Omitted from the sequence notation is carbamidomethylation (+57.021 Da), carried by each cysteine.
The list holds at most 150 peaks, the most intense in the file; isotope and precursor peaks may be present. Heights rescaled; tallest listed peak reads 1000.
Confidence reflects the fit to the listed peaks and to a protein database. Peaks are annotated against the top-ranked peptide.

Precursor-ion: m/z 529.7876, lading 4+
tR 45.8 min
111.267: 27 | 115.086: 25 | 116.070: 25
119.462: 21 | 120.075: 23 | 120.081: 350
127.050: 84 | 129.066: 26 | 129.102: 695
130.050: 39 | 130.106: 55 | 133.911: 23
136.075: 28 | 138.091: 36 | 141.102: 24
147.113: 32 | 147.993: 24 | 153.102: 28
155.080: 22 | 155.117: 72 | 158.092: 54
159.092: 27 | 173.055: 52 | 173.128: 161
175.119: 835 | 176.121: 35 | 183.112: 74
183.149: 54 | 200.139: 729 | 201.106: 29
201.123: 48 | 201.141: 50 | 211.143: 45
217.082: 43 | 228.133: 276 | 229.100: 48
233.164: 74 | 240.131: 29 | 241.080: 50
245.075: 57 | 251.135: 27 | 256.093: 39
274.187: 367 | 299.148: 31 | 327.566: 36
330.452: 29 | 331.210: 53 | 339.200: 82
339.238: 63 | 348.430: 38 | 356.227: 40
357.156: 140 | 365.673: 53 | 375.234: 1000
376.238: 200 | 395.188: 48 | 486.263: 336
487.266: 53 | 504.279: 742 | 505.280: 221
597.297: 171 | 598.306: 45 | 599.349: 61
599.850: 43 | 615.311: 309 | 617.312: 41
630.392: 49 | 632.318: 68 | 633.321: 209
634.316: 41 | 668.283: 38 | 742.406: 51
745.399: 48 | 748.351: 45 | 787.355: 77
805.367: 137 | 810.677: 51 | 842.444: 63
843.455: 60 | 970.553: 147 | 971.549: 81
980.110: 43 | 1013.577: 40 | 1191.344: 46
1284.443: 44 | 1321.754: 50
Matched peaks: y(1) = 175.12; y(2) = 274.19; y(3) = 375.23; y(4) = 504.28; y(5) = 633.32; y(6) = 748.35; y(7) = 805.37; y(10)^2 = 597.30; b(2) = 228.13; b(3) = 356.23; b(10)^2 = 599.35; y(1)-NH3 = 158.09; y(4)-H2O = 486.26; y(5)-H2O = 615.31; y(6)-H2O^2 = 365.67; y(7)-H2O = 787.36; b(3)-NH3 = 339.20; a(2) = 200.14; internal GD = 173.06; internal TV-CO = 173.13; internal TV-H2O = 183.11; internal PI-CO = 183.15; internal PM-CO = 201.11; internal TV = 201.12; internal PI = 211.14; internal DE-CO = 217.08; internal PM = 229.10; internal DE = 245.08; internal LKP = 339.24; internal PMQ = 357.16; internal PMQFL = 617.31; immonium F = 120.08; y(1)+i = 176.12; a(2)+i = 201.14; y(3)+i = 376.24; y(4)-H2O+i = 487.27; y(4)+i = 505.28; b(10)^2+i = 599.85
Sequences that fit: {"NLKPIKPMQFLGDEETVR via the M+1 peak": "90%"}
PTMs: none; Formula: C94H155N25O28S; Calculated monoisotopic mass: 2114.1194 Da; Protein: Phosphoglycerate mutase 1 (PGAM1, P18669); Residues: 223-240; Protein's organism: Homo sapiens; Neutral mass: 2115.121 Da (M+1 peak); Order taken from the database: N1-L2, P4-M8, Q9-F10

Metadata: Source species: Homo sapiens. The enzyme used for digestion was trypsin. Precursor fragmentation: HCD.